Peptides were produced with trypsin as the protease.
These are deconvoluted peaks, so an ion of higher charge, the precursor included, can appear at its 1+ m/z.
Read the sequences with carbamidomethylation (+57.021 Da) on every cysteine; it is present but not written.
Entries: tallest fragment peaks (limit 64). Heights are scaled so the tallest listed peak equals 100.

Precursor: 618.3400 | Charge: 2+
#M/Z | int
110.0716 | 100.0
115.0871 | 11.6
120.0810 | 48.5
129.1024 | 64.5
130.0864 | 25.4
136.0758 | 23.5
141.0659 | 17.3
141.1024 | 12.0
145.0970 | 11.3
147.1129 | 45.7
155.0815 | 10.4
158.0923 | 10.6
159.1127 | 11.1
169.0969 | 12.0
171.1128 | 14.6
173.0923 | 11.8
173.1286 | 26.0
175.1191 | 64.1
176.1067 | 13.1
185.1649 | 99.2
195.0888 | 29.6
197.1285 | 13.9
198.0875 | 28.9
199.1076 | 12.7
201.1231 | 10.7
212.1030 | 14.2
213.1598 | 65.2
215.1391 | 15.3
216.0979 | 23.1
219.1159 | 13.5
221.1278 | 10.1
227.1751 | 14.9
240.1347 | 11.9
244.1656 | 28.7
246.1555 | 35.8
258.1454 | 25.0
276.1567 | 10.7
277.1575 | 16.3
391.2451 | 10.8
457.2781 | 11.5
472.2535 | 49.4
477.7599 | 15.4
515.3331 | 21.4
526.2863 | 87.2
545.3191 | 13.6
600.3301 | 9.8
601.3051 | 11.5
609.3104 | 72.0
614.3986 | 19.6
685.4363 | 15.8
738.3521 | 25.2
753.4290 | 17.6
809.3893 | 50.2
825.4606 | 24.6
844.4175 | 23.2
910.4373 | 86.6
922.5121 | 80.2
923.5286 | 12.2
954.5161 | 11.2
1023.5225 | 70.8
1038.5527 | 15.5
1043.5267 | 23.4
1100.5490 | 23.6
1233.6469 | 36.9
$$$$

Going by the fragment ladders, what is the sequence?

The precursor at m/z 618.3400, charge 2+, has a neutral mass of 1234.665 Da.

y series, C-terminal end first, starting from the mass of water plus a proton (19.018):
y1 175.1191: +156.1013 = R
y2 246.1555: +71.0364 = A
y4 472.2535: +226.0980 = a gap that could be E + P
y5 609.3104: +137.0569 = H
y6 738.3521: +129.0417 = E
y7 809.3893: +71.0372 = A
y8 910.4373: +101.0480 = T
y9 1023.5225: +113.0852 = L/I
Intact peptide (MH+) less the final y ion: 212.15 = a gap that could be L/I + V

Together the steps give [212.15]LTAEH[226.0980]AR, with each open stretch written as its mass. L is written for L/I.

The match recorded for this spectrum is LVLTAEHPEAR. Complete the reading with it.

- LV: calculated 212.152, observed 212.15
- PE: calculated 226.095, observed 226.0980
Whole peptide: calculated 1234.667 Da, measured 1234.665.

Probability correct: 0.99
Peak identities:
immonium H	110.0716
y1-NH3	158.0923
y1	175.1191
a2	185.1649
b2	213.1598
y2	246.1555
y4	472.2535
y5	609.3104
y6	738.3521
y7	809.3893
y8	910.4373
y9	1023.5225